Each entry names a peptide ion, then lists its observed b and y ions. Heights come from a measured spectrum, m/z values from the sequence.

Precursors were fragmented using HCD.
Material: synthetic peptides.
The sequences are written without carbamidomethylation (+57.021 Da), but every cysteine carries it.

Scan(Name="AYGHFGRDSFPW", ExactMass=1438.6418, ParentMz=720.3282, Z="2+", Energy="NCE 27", mz_array=[1235.559, 1205.549, 1148.527, 1138.506, 1011.468, 991.438, 904.406, 864.400, 807.378, 684.810, 633.278, 618.283, 603.278, 576.257, 574.767, 569.757, 536.250, 496.223, 452.707, 449.218, 429.188, 302.150, 292.129, 235.108, 205.097], intensity_array=[1, 7, 2, 77, 23, 6, 9, 16, 2, 6, 1, 19, 18, 6, 13, 17, 1, 4, 2, 4, 10, 100, 1, 2, 5], assignment=["b11", "y10", "y9", "b10", "y8", "b9", "b8", "y7", "y6", "y11++", "b6", "b11++", "y10++", "b5", "y9++", "b10++", "y4", "b9++", "b8++", "y3", "b4", "y2", "b3", "b2", "y1"])

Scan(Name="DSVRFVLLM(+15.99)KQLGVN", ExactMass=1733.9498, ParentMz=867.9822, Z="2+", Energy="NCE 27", mz_array=[1333.730, 1205.671, 1077.576, 1031.592, 930.541, 817.457, 810.469, 805.424, 801.955, 752.421, 723.911, 704.373, 667.368, 658.388, 605.304, 530.293, 458.236, 402.235, 232.129, 133.061], intensity_array=[18, 37, 69, 11, 100, 81, 38, 18, 73, 22, 66, 70, 68, 34, 11, 17, 12, 26, 9, 14], assignment=["b11", "b10", "b9", "y9", "b8", "b7", "y14++", "y7", "b14++", "b13++", "b12++", "b6", "b11++", "y6", "b5", "y5", "b4", "y4", "y2", "y1"])

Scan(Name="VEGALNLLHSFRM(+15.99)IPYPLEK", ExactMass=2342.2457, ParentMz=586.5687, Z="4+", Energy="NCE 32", mz_array=[994.045, 937.503, 880.482, 823.940, 767.398, 748.733, 746.408, 742.888, 705.719, 698.868, 686.712, 669.370, 663.033, 655.352, 649.356, 625.338, 511.934, 486.292, 474.269, 389.239, 357.177, 325.181, 286.140, 276.155, 229.118, 147.113], intensity_array=[11, 30, 24, 55, 62, 37, 28, 4, 100, 34, 9, 5, 25, 5, 3, 15, 9, 33, 18, 3, 3, 5, 14, 23, 88, 39], assignment=["y16++", "y15++", "y14++", "y13++", "y12++", "y19+++", "y6", "b13++", "y18+++", "y11++", "y17+++", "b12++", "y16+++", "y10++", "y5", "y15+++", "y12+++", "y4", "b9++", "y3", "b4", "y5++", "b3", "y2", "b2", "y1"])

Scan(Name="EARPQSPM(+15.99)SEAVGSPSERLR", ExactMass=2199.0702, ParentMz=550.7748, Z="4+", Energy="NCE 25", mz_array=[1000.452, 913.420, 766.384, 766.380, 717.854, 691.016, 669.331, 667.337, 644.336, 615.304, 600.820, 582.299, 565.251, 540.267, 536.299, 511.256, 500.729, 457.213, 451.246, 429.893, 400.883, 383.696, 379.219, 357.868, 357.188, 335.169, 201.087, 175.119], intensity_array=[2, 3, 19, 19, 7, 2, 43, 4, 78, 4, 55, 3, 7, 8, 75, 100, 4, 18, 34, 1, 1, 10, 2, 1, 3, 11, 2, 2], assignment=["b9", "b8", "b7", "y14++", "y13++", "y19+++", "b6", "y18+++", "y12++", "y17+++", "y11++", "b5", "b10++", "y15+++", "y10++", "y14+++", "b9++", "b8++", "y8++", "y12+++", "y11+++", "b7++", "y6++", "y10+++", "b3", "b6++", "b2", "y1"])

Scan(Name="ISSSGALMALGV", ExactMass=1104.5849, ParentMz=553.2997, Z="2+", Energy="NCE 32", mz_array=[818.408, 747.371, 616.330, 503.246, 490.269, 359.229, 288.192, 201.123, 175.108, 118.086], intensity_array=[29, 19, 21, 20, 6, 9, 23, 16, 100, 34], assignment=["b9", "b8", "b7", "b6", "y5", "y4", "y3", "b2", "y2", "y1"])

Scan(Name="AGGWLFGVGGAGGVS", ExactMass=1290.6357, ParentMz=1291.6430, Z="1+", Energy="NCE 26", mz_array=[1186.600, 1163.584, 1087.532, 1030.510, 973.489, 920.484, 902.452, 845.430, 807.400, 788.409, 689.341, 660.331, 632.319, 603.310, 504.241, 485.251, 447.220, 390.198, 372.167, 319.161], intensity_array=[51, 5, 23, 15, 47, 21, 21, 25, 60, 100, 35, 80, 27, 26, 28, 22, 5, 3, 10, 2], assignment=["b14", "y13", "b13", "b12", "b11", "y11", "b10", "b9", "y10", "b8", "b7", "y9", "b6", "y8", "y7", "b5", "y6", "y5", "b4", "y4"])

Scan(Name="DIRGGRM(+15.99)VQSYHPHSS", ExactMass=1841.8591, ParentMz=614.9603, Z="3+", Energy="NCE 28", mz_array=[825.900, 814.348, 757.370, 708.844, 640.314, 515.267, 427.194, 330.141, 328.185, 193.082, 106.050], intensity_array=[3, 2, 7, 100, 6, 2, 44, 7, 2, 3, 3], assignment=["b14++", "y7", "b13++", "b12++", "b11++", "b9++", "y4", "y3", "b6++", "y2", "y1"])

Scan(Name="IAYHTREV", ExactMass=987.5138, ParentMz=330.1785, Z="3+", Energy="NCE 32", mz_array=[804.400, 641.337, 504.278, 438.222, 403.230, 402.704, 321.172, 247.129, 185.128, 118.086], intensity_array=[6, 88, 100, 7, 13, 13, 80, 1, 1, 3], assignment=["y6", "y5", "y4", "y7++", "y3", "y6++", "y5++", "y2", "b2", "y1"])

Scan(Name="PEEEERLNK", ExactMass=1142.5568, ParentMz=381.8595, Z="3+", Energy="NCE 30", mz_array=[788.426, 659.383, 530.341, 523.759, 459.238, 385.669, 227.103, 147.113], intensity_array=[31, 10, 11, 13, 41, 21, 14, 100], assignment=["y6", "y5", "y4", "y8++", "y7++", "b6++", "b2", "y1"])

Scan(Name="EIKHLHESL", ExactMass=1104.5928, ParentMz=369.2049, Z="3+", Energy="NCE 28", mz_array=[758.431, 735.378, 621.372, 598.320, 508.288, 488.782, 487.756, 485.235, 444.240, 432.240, 379.719, 368.193, 311.190, 254.648, 243.134, 219.134, 132.102, 110.071], intensity_array=[3, 4, 4, 4, 2, 7, 34, 7, 20, 8, 14, 2, 1, 1, 5, 37, 100, 65], assignment=["b6", "y6", "b5", "y5", "b4", "y8++", "b8++", "y4", "b7++", "y7++", "b6++", "y6++", "b5++", "b4++", "b2", "y2", "y1", "immonium H"])

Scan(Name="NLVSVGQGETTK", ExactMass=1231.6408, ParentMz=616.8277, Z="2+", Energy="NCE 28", mz_array=[1005.521, 906.453, 819.421, 720.352, 535.272, 503.264, 414.235, 349.208, 327.203, 228.134, 147.113], intensity_array=[57, 100, 24, 54, 6, 16, 9, 6, 45, 63, 16], assignment=["y10", "y9", "y8", "y7", "y5", "y10++", "b4", "y3", "b3", "b2", "y1"])

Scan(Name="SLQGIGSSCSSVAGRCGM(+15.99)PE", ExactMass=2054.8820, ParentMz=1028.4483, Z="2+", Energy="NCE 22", mz_array=[1557.609, 1413.556, 1326.524, 1234.573, 1163.536, 928.390, 906.395, 893.360, 864.361, 835.850, 822.323, 643.341, 609.201, 499.287, 386.203, 245.113], intensity_array=[18, 6, 6, 18, 6, 30, 100, 23, 32, 6, 40, 5, 5, 19, 13, 37], assignment=["y15", "y13", "y12", "b13", "b12", "y18++", "b18++", "y8", "y17++", "y16++", "y7", "b7", "y5", "b5", "b4", "y2"])